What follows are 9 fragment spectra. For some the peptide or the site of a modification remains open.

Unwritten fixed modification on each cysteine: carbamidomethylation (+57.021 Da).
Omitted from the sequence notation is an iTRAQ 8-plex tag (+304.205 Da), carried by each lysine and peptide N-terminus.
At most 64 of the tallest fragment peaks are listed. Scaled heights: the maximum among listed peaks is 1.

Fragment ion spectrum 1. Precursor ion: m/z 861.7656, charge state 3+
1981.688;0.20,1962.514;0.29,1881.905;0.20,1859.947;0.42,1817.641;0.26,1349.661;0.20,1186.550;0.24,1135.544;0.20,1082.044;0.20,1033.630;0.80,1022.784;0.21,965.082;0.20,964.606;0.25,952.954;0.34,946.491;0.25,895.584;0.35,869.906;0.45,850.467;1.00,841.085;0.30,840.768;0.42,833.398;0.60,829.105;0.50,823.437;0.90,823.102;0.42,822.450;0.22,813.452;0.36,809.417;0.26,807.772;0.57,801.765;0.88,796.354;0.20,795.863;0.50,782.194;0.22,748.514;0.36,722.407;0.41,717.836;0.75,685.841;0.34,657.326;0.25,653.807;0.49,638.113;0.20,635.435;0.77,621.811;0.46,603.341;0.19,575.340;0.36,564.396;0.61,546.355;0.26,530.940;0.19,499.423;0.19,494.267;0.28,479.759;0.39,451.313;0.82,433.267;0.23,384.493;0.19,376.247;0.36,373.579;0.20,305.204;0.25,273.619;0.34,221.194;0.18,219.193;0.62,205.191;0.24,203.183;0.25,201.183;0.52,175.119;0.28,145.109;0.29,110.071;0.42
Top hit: AQAFQHGM[Oxidation]DQSS[Phospho]FLALK, 90%; AQAFQHGM[Oxidation]DQS[Phospho]SFLALK, 5%
Explained intensity: 35%; Bonds covered: 12 of 16; Order not shown by the fragments: Q2-A3, G7-D9, S11-S12
Peak assignments (best match): y1 = 451.313, y2 = 564.396, y3 = 635.435, y4 = 748.514, y5 = 895.584, b1 = 376.247, b3 = 575.340, b4 = 722.407, b5 = 850.467, b6++ = 494.267, b9++ = 653.807, b10++ = 717.836, y6-H3PO4 = 964.606, b12-H3PO4++ = 795.863, parent-H3PO4+++ = 829.105, Imm-H = 110.071, b12-H3PO4++ isotope = 796.354

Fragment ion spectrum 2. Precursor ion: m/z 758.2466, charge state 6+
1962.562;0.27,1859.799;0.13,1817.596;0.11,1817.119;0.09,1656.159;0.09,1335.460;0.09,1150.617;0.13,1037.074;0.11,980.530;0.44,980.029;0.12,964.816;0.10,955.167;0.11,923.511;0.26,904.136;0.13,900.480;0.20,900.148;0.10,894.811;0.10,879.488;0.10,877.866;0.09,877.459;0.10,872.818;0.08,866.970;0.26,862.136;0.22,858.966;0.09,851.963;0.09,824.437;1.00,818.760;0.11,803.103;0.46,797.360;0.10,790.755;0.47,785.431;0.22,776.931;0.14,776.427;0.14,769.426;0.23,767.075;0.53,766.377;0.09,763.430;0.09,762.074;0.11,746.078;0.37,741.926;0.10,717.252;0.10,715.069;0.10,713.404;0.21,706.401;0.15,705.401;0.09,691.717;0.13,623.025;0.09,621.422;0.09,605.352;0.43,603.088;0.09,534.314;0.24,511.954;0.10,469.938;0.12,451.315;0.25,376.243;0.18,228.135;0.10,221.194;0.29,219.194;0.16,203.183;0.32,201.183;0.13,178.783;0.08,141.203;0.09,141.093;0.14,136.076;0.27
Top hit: ASAATGETKGSYLNITAGTM[Oxidation]EEVYKRAEYAK selected as M+1, 98%
Explained intensity: 52%; Bonds covered: 15 of 30; Order not shown by the fragments: S2-A3, E7-K9, G18-A30
Peak assignments: y1 = 451.315, y14+++ = 767.075, y15+++ = 790.755, y16+++ = 824.437, y17+++ = 862.136, y18+++ = 900.148, b1 = 376.243, b3 = 534.314, b4 = 605.352, b5 = 706.401, b6 = 763.430, b9++ = 713.404, b10++ = 741.926, b11++ = 785.431, b12++ = 866.970, b13++ = 923.511, b14++ = 980.530, b15++ = 1037.074, b11-H2O++ = 776.427, b11-NH3++ = 776.931, internal LN = 228.135, Imm-Y = 136.076, y18+++ isotope = 900.480

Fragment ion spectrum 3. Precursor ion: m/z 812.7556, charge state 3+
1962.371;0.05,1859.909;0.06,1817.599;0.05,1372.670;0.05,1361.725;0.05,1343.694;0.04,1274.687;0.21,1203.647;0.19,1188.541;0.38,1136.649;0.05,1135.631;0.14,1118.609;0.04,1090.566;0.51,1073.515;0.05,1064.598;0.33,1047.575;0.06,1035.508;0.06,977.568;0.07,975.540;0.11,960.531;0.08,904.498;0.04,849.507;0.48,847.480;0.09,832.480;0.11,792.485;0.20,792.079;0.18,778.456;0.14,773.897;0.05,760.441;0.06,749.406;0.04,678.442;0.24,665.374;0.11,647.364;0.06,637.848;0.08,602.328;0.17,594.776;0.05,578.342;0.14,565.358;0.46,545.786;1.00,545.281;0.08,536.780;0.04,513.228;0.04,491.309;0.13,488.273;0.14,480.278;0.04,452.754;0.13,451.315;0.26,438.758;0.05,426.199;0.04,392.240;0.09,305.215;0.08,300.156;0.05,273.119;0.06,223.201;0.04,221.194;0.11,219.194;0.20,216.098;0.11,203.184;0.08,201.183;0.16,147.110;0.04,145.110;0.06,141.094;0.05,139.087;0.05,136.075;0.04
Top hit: SVSSLS[Phospho]GADLASQGNLNK, 99%
Explained intensity: 62%; Bonds covered: 15 of 17; Order not shown by the fragments: S6-A8
Peak assignments: y1 = 451.315, y2 = 565.358, y3 = 678.442, y4 = 792.485, y5 = 849.507, y6 = 977.568, y7 = 1064.598, y8 = 1135.631, b1 = 392.240, b2 = 491.309, b3 = 578.342, b4 = 665.374, b5 = 778.456, b8 = 1073.515, b9 = 1188.541, b11 = 1372.670, y5-NH3 = 832.480, y6-NH3 = 960.531, y7-NH3 = 1047.575, y8-NH3 = 1118.609, b4-H2O = 647.364, b5-H2O = 760.441, b6-H3PO4 = 847.480, b7-H3PO4 = 904.498, b8-H3PO4 = 975.540, b9-H3PO4 = 1090.566, b10-H3PO4 = 1203.647, b11-H3PO4 = 1274.687, b12-H3PO4 = 1361.725, internal SQ = 216.098, internal SQG = 273.119, internal ADL = 300.156, intact tag = 305.215, y8 isotope = 1136.649

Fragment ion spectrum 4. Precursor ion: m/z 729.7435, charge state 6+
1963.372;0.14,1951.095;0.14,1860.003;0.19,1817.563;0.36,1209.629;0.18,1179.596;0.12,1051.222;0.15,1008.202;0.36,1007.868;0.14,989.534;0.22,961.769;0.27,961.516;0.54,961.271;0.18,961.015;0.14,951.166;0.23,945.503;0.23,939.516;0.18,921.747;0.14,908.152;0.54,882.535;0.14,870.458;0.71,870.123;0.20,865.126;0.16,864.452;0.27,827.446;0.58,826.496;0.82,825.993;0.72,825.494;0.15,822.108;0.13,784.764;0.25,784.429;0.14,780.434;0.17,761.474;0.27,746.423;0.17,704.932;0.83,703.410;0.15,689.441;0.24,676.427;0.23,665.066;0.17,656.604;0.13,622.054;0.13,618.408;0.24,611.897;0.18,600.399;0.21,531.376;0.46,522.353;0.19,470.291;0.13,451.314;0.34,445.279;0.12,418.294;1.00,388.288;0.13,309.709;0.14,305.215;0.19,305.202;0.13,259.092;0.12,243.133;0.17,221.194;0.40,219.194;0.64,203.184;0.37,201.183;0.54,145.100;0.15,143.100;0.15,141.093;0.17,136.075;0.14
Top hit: LISATKEGLEIEEDEDEKKAFEEAK selected as M+1, 99%
Explained intensity: 54%; Bonds covered: 15 of 24; Order not shown by the fragments: T5-K6, D14-F21
Peak assignments: y1 = 451.314, y2 = 522.353, y4 = 780.434, y12+++ = 784.429, y13+++ = 827.446, y14+++ = 870.458, y15+++ = 908.152, y16+++ = 951.166, y18+++ = 1007.868, b1 = 418.294, b2 = 531.376, b3 = 618.408, b4 = 689.441, b6++ = 611.897, b7++ = 676.427, b8++ = 704.932, b9++ = 761.474, b10++ = 825.993, b11++ = 882.535, b3-H2O = 600.399, internal LE = 243.133, internal EE = 259.092, intact tag = 305.215, y12+++ isotope = 784.764, b10++ isotope = 826.496, y18+++ isotope = 1008.202

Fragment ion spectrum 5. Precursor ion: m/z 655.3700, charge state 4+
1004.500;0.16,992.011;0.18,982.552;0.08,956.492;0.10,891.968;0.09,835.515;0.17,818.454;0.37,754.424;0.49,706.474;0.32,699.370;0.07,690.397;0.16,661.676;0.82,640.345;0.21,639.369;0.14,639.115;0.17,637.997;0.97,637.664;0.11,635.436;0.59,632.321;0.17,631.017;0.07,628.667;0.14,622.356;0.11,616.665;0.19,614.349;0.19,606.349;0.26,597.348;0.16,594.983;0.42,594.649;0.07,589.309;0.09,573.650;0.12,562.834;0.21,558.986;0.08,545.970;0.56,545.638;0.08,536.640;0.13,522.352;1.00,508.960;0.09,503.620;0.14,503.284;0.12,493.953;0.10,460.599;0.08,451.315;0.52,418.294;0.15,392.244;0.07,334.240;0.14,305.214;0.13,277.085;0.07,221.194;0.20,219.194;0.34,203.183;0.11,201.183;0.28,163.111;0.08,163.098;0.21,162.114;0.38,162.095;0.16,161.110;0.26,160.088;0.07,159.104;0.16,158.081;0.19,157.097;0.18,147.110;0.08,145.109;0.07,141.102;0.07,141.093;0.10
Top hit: SHYKSPAQQM[Oxidation]EALAK selected as M+1, 99%
Explained intensity: 61%; Bonds covered: 11 of 14; Order not shown by the fragments: H2-K4, P6-A7
Peak assignments: y1 = 451.315, y2 = 522.352, y3 = 635.436, y4 = 706.474, y5 = 835.515, y6 = 982.552, b1 = 392.244, b4++ = 562.834, b5++ = 606.349, b7++ = 690.397, b7+++ = 460.599, b8++ = 754.424, b8+++ = 503.284, b9++ = 818.454, b9+++ = 545.970, b10++ = 891.968, b10+++ = 594.983, b11++ = 956.492, b11+++ = 637.997, b12++ = 992.011, b12+++ = 661.676, b13+++ = 699.370, b5-H2O++ = 597.348, parent-CH4SO++++ = 639.115, internal M[Oxidation]E = 277.085, intact tag = 305.214, b8+++ isotope = 503.620, parent-CH4SO++++ isotope = 639.369

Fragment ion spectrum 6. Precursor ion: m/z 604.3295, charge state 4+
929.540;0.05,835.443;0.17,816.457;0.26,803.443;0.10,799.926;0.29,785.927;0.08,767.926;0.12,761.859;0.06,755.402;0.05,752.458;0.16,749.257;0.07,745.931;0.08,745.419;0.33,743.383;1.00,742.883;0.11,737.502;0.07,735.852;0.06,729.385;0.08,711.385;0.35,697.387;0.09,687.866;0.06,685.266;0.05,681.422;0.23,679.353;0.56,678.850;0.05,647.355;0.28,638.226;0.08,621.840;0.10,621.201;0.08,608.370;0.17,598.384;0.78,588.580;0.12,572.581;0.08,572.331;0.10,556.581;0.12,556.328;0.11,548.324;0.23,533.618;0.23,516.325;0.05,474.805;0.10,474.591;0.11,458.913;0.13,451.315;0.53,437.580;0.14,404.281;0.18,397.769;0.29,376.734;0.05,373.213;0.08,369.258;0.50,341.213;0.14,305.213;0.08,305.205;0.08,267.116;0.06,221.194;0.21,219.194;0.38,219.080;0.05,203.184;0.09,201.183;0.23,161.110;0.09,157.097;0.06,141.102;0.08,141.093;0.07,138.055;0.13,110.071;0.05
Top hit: KGPGM[Oxidation]M[Oxidation]DQLAM[Oxidation]FK, 95%
Explained intensity: 54%; Bonds covered: 11 of 12; Order not shown by the fragments: P3-G4
Peak assignments: y1 = 451.315, y2 = 598.384, y3 = 745.419, y3++ = 373.213, y4 = 816.457, y5 = 929.540, b1++ = 369.258, b2++ = 397.769, b4++ = 474.805, b5++ = 548.324, b6++ = 621.840, b7++ = 679.353, b8++ = 743.383, b9++ = 799.926, b10++ = 835.443, y3-CH4SO = 681.422, y3-CH4SO++ = 341.213, y4-CH4SO = 752.458, internal AM[Oxidation] = 219.080, intact tag = 305.213

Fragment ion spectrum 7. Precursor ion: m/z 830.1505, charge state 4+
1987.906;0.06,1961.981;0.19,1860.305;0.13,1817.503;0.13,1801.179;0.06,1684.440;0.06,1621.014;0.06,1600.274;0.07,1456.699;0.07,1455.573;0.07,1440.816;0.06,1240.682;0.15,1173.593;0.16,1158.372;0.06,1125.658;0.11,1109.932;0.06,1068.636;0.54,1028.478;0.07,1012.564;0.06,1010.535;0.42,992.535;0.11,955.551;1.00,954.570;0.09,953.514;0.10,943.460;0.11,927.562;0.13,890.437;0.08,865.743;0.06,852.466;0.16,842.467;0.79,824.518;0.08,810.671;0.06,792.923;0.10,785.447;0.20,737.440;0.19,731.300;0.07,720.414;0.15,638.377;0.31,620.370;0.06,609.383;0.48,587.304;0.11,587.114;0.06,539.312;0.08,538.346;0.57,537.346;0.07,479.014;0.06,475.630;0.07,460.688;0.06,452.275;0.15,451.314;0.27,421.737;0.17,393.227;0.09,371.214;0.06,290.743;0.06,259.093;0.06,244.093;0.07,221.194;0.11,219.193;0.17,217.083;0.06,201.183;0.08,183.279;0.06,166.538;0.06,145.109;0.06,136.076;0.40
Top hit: none found

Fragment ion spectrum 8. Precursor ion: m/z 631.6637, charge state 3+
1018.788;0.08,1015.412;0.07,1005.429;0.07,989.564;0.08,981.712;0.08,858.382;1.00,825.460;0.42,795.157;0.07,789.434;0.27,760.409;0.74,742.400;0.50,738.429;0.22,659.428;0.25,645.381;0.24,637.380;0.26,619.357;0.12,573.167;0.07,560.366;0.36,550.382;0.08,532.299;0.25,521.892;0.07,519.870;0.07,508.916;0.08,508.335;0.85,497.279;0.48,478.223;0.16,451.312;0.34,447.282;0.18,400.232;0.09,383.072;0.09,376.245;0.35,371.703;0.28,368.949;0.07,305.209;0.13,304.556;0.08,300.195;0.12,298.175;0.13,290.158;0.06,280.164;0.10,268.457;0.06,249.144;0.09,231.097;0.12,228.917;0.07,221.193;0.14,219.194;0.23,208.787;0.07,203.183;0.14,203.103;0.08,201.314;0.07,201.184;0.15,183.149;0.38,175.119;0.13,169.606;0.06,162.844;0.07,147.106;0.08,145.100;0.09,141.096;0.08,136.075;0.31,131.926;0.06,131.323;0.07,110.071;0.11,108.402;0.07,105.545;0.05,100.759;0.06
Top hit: ASS[Phospho]IDPLSTEGK, 75%; AS[Phospho]SIDPLSTEGK, 25%
Peak assignments (best match): y1 = 451.312, y2 = 508.335, y3 = 637.380, y4 = 738.429, y5 = 825.460, b1 = 376.245, b5 = 858.382, y3-H2O = 619.357, b3-H3PO4 = 532.299, b4-H3PO4 = 645.381, b5-H3PO4 = 760.409, internal TE-CO = 203.103, internal TE = 231.097, internal PLS-H2O = 280.164, internal PLS = 298.175, intact tag = 305.209

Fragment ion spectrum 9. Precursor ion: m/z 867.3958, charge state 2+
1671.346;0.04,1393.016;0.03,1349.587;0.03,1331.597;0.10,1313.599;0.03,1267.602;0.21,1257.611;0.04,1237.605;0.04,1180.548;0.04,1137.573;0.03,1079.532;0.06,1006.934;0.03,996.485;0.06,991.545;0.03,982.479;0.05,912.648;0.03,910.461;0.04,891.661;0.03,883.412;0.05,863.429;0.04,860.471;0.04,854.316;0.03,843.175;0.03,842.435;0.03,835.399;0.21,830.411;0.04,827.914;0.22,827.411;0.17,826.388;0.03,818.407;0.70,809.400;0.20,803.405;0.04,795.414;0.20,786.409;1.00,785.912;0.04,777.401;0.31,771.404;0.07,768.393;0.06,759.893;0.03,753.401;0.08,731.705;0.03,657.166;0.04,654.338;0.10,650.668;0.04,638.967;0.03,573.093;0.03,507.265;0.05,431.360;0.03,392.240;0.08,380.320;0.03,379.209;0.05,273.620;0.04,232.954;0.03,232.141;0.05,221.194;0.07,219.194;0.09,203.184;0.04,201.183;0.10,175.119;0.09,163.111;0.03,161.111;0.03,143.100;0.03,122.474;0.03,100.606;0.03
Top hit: STM[Oxidation]S[Phospho]SSVFGAFGR, 35%; STM[Oxidation]SSS[Phospho]VFGAFGR, 35%; STM[Oxidation]SS[Phospho]SVFGAFGR, 20%; ST[Phospho]M[Oxidation]SSSVFGAFGR, 5%
Peak assignments (best match): y1 = 175.119, y2 = 232.141, y3 = 379.209, y5 = 507.265, y6 = 654.338, y7 = 753.401, b1 = 392.240, y10-H3PO4 = 996.485, b6-H3PO4 = 883.412, b7-H3PO4 = 982.479, b10-H3PO4 = 1257.611, parent-H3PO4++ = 818.407, parent-CH4SO++ = 835.399

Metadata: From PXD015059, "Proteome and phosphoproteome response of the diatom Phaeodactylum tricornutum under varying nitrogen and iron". Origin (species): Phaeodactylum tricornutum. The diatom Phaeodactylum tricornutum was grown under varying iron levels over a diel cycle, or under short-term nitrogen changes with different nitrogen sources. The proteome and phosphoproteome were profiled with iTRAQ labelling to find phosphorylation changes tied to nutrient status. Acquired on LTQ Orbitrap Velos.